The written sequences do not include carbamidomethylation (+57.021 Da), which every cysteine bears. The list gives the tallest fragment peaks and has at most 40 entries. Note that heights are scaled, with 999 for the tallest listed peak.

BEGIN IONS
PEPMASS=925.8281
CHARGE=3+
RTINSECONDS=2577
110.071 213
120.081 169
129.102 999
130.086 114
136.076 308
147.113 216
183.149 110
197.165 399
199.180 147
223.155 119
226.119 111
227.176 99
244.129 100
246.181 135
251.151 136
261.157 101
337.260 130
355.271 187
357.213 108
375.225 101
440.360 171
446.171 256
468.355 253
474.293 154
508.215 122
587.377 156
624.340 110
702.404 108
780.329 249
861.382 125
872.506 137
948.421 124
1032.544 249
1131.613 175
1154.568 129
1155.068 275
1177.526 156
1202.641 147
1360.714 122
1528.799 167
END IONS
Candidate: KIIIPDSAHGTNPASAAVCGLDIVEVK (99%)
Modified residues: only the fixed ones
Elemental formula: C121H203N33O39S
Mass error: -0.4 ppm
Explained intensity: 70%
Cleavages seen: 14 of 26
Protein: Probable glycine dehydrogenase (decarboxylating) subunit 2 (gcvPB, A0A0S3UHW8)
Residues: 162-188
Organism: Prevotella intermedia
Stretches of unproven order: K1-I3, P5-N12, P13-A14, S15-A16, G20-L21
Assignments: y1 +K (147.11), y2 +V (246.18), y3 +E (375.23), y4 +V (474.29), y5 +I (587.38), y6 +D (702.40), y8 +GL (872.51), y9 +C (1032.54), y10 +V (1131.61), y11 +A (1202.64), y13 +SA (1360.71), y15 +PA (1528.80), y23++ (1154.57), b3 +KII (355.27), b4 +I (468.36), b12++ (624.34), y1-H2O (129.10), y1-NH3 (130.09), y3-H2O (357.21), b3-H2O (337.26), a4 (440.36), II-CO internal (199.18), II internal (227.18), CGLD internal (446.17), PDSAH internal (508.22), imm. H (110.07), y23++ 13C (1155.07)

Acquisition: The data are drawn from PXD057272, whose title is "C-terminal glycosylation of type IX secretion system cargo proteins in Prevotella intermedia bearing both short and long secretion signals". Sample species: Prevotella intermedia ATCC 25611 = DSM 20706. Experimental condition: strain: ATCC 25611; medium: brain-heart infusion and tryptic soy broth with hemin, vitamin K and cysteine; time: 24 h growth. Peptides were produced with trypsin as the protease. What were the spectra measured on? Orbitrap Fusion Lumos.